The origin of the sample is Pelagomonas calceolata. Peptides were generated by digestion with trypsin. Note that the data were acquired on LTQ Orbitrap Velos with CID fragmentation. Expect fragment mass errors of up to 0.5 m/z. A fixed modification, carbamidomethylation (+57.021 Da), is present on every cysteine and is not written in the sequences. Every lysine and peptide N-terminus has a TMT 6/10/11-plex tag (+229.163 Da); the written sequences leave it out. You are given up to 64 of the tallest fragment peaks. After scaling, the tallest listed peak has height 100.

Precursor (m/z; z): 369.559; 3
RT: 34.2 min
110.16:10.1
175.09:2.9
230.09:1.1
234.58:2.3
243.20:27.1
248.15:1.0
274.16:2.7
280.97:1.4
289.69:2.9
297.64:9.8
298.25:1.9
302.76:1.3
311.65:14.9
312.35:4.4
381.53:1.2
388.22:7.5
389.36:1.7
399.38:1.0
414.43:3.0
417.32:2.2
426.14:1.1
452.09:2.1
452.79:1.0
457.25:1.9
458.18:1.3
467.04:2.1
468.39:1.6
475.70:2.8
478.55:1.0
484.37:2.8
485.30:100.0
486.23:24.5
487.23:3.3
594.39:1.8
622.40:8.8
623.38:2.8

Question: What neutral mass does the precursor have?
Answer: Evaluating 3 × (m/z − 1.00728) gives 1105.655 Da.

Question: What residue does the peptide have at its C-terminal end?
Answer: Arginine, i.e. R.

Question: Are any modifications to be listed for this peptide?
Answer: Negative.

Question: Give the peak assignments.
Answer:
175.09 → y1 +R
274.16 → y2 +V
388.22 → y3 +N
243.20 → y4 2+ +P
414.43 → b2 +LA
417.32 → b6 2+
467.04 → b7 2+ +V
311.65 → y5 2+ or b4 2+
485.30 → y4 or b3
622.40 → b4 or y5
110.16 → Imm-H
389.36 → y3 13C

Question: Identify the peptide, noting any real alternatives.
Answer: LAAHPNVR - confident, 99%